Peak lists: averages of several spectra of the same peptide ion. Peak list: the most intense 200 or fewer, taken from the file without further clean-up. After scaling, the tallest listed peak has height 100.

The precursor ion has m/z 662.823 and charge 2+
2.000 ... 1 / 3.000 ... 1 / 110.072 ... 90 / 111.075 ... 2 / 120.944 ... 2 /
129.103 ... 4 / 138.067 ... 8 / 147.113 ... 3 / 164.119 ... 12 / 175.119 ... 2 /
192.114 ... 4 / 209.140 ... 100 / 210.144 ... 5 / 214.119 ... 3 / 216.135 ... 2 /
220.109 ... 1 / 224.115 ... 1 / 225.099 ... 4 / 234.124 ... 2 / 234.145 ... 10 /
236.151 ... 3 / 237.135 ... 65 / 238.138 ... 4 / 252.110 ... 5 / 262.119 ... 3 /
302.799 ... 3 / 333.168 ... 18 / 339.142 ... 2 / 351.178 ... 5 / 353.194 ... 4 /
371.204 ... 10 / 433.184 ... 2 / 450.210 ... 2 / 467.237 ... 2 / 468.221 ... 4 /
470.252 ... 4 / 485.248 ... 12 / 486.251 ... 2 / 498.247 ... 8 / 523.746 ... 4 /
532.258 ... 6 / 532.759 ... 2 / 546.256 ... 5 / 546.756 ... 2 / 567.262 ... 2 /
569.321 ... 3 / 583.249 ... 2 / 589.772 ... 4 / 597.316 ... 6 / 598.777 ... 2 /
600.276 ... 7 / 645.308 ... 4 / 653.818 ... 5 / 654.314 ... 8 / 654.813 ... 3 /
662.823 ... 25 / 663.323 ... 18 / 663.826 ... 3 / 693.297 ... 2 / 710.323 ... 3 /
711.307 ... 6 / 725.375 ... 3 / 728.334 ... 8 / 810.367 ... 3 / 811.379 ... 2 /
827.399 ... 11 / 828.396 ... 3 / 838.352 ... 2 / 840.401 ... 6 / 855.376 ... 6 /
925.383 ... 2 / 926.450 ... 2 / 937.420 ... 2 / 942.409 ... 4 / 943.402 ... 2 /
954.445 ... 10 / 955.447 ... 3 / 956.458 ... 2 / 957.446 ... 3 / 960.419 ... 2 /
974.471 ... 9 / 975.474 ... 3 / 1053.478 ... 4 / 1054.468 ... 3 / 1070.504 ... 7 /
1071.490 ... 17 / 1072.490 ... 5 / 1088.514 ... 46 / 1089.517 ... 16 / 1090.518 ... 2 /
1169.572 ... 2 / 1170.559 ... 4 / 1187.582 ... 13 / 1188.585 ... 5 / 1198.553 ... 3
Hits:
1. HVNFVQDNHSK, 99%
Calculated mass: 1323.6320 Da
Matched intensity: 87%
Bond coverage: 10 of 10
Order not shown by the fragments: none
Labelled peaks: 110.072 -> imm(H); 111.075 -> imm(H) iso1; 129.103 -> y1-H2O; 147.113 -> y1; 209.140 -> a2; 210.144 -> a2 iso1; 214.119 -> int(VN); 216.135 -> y2-H2O; 224.115 -> int(NH-CO); 225.099 -> int(HS); 234.124 -> int(NF-CO); 234.145 -> y2; 237.135 -> b2; 238.138 -> b2 iso1; 252.110 -> int(NH); 262.119 -> int(NF); 333.168 -> b3-H2O; 339.142 -> int(NHS); 351.178 -> b3; 353.194 -> y3-H2O; 371.204 -> y3; 467.237 -> y4-H2O; 468.221 -> y4-NH3; 470.252 -> a4; 485.248 -> y4; 486.251 -> y4 iso1; 498.247 -> b4; 546.256 -> b9 2+; 546.756 -> b9 2+ iso1; 569.321 -> a5; 583.249 -> y5-NH3; 589.772 -> b10 2+; 597.316 -> b5; 600.276 -> y5; 653.818 -> p-H2O 2+; 654.314 -> p-NH3 2+; 654.813 -> p-NH3 2+ iso1; 662.823 -> p 2+; 663.323 -> p 2+ iso1; 663.826 -> p 2+ iso2; 710.323 -> y6-H2O; 711.307 -> y6-NH3; 725.375 -> b6; 728.334 -> y6; 827.399 -> y7; 828.396 -> y7 iso1; 840.401 -> b7; 926.450 -> a8; 937.420 -> b8-NH3; 954.445 -> b8; 955.447 -> b8 iso1; 956.458 -> b8 iso2; 957.446 -> y8-NH3; 974.471 -> y8; 975.474 -> y8 iso1; 1070.504 -> y9-H2O; 1071.490 -> y9-NH3; 1072.490 -> y9-NH3 iso1; 1088.514 -> y9; 1089.517 -> y9 iso1; 1090.518 -> y9 iso2; 1169.572 -> y10-H2O; 1170.559 -> y10-NH3; 1187.582 -> y10; 1188.585 -> y10 iso1

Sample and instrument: Organism: Escherichia coli. The spectra were recorded with HCD fragmentation.